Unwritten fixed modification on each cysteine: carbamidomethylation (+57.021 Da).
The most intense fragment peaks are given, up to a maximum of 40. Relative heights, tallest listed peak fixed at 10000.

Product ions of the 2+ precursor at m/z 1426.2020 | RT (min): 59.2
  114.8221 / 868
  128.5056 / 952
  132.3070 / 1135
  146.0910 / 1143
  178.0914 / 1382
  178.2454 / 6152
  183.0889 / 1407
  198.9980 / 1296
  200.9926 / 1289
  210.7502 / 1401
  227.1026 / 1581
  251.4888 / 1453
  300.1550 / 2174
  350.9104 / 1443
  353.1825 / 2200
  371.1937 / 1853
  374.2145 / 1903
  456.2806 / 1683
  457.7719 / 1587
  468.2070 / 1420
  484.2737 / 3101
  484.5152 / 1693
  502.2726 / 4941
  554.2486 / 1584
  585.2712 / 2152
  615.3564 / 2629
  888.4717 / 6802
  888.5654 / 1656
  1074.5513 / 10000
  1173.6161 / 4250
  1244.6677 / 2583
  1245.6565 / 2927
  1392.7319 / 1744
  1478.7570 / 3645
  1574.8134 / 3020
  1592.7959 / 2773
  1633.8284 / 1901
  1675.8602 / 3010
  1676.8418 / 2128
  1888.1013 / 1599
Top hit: EGLALLNGTQNM(ox)NSFAVWCLLQAQR picked at isotope +1
ID confidence: 90%
Mods: oxidation on M12 | Chemical formula: C123H196N36O38S2 | Neutral mass: 2850.389 Da (M+1 peak) | Residues whose order the peaks leave open: E1-L3, L6-M12, S14-A16, C19-L20, A23-R25
Peak assignments: 300.1550 [b3]; 353.1825 [b4-H2O]; 371.1937 [b4]; 374.2145 [y3]; 456.2806 [a5]; 484.2737 [b5]; 502.2726 [y4]; 615.3564 [y5]; 888.4717 [y7]; 1074.5513 [y8]; 1173.6161 [y9]; 1478.7570 [y12]; 1592.7959 [y13]

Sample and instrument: The sample under study is from Prevotella intermedia ATCC 25611 = DSM 20706. Sample conditions: strain: ATCC 25611. The proteins underwent trypsin digestion. The peptides were measured on Orbitrap Fusion Lumos.